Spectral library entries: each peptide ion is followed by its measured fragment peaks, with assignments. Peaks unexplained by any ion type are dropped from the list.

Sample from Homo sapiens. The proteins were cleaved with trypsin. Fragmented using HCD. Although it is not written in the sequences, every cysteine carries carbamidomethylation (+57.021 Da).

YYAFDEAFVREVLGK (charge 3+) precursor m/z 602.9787
ion 120.082: 15.5 immonium F
ion 129.103: 5.2 y1-H2O+
ion 136.077: 100.0 immonium Y
ion 147.114: 4.2 y1+
ion 204.135: 18.8 y2+
ion 299.141: 57.0 a2+
ion 317.222: 5.6 y3+
ion 327.134: 20.5 b2+
ion 463.186: 3.4 int(AFDE)
ion 574.332: 3.9 y10++
ion 631.848: 12.0 y11++
ion 701.432: 3.9 y6+
ion 705.381: 13.1 y12++
ion 705.882: 17.6 y12++ isotope
ion 740.896: 61.5 y13++
ion 741.398: 64.1 y13++ isotope
ion 822.433: 16.7 y14++
ion 822.933: 24.1 y14++ isotope
ion 1018.613: 5.9 y9+
ion 1262.675: 13.0 y11+
Est. probability: 0.99

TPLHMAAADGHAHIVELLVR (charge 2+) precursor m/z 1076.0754
ion 110.071: 18.2 immonium H
ion 175.118: 24.3 y1+
ion 421.255: 20.5 a4+
ion 431.239: 14.6 b4-H2O+
ion 449.249: 40.5 b4+
ion 500.355: 27.2 y4+
ion 562.278: 16.1 b5-H2O+
ion 580.290: 38.1 b5+
ion 629.396: 16.3 y5+
ion 633.315: 14.3 b6-H2O+
ion 651.324: 39.1 b6+
ion 722.363: 36.5 b7+
ion 728.463: 28.3 y6+
ion 793.398: 25.5 b8+
ion 841.550: 17.5 y7+
ion 851.955: 13.9 y16++
ion 852.452: 16.2 y16++ isotope
ion 908.424: 53.1 b9+
ion 920.483: 82.6 y17++
ion 977.024: 23.4 y18++
ion 978.606: 37.7 y8+
ion 1025.553: 18.1 y19++
ion 1049.645: 32.4 y9+
ion 1067.070: 51.0 parent-H2O++
ion 1067.571: 75.7 parent-NH3++
ion 1102.512: 12.0 b11+
ion 1173.551: 14.2 b12+
ion 1186.699: 17.7 y10+
ion 1243.722: 100.0 y11+
ion 1358.748: 43.5 y12+
ion 1423.682: 12.4 b14+
ion 1429.786: 56.4 y13+
ion 1500.827: 44.6 y14+
ion 1571.862: 63.2 y15+
ion 1702.906: 41.4 y16+
Est. probability: 0.99